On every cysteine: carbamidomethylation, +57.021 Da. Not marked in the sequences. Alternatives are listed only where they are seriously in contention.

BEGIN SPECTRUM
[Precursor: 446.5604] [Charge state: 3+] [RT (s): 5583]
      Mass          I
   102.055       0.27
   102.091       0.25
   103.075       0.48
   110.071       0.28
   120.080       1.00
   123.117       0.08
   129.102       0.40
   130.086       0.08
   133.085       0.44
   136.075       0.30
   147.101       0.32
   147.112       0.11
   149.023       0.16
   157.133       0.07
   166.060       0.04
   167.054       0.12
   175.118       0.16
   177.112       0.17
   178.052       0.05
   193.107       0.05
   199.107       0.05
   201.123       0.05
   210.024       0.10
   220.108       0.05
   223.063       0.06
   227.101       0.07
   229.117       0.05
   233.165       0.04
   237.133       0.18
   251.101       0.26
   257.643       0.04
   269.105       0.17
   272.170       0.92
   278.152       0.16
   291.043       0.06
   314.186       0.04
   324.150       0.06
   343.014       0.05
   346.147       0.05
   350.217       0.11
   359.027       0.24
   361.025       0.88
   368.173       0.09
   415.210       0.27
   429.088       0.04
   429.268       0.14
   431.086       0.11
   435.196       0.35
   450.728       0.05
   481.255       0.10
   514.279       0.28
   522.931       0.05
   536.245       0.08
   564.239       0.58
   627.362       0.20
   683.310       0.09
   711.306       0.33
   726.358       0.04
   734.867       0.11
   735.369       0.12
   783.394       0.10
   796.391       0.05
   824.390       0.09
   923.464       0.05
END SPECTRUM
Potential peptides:
1. RYDEFLVHMK (confident)
Modified residues: none
Molecular formula: C61H92N16O16S
Calculated monoisotopic mass: 1336.6598 Da
Intensity explained: 45%
Cleavages seen: 7 of 9
From protein: G patch domain-containing protein 1 (GPATCH1, Q9BRR8)
What each peak is:
- immonium E, 102.055
- immonium H, 110.071
- immonium F, 120.080
- y(1)-H2O, 129.102
- y(1)-NH3, 130.086
- immonium Y, 136.075
- y(1), 147.112
- y(4) 2+, 257.643
- y(2), 278.152
- y(5) 2+, 314.186
- internal-LVH, 350.217
- internal-VHM, 368.173
- y(3), 415.210
- b(3), 435.196
- internal-LVHM, 481.255
- y(4), 514.279
- a(4), 536.245
- b(4), 564.239
- y(5), 627.362
- a(5), 683.310
- b(5), 711.306
- a(6), 796.391
- b(6), 824.390
- b(7), 923.464

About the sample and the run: Species in the dataset: Homo sapiens and Mus musculus. The peptides result from digestion with trypsin. Instrument used: Q Exactive.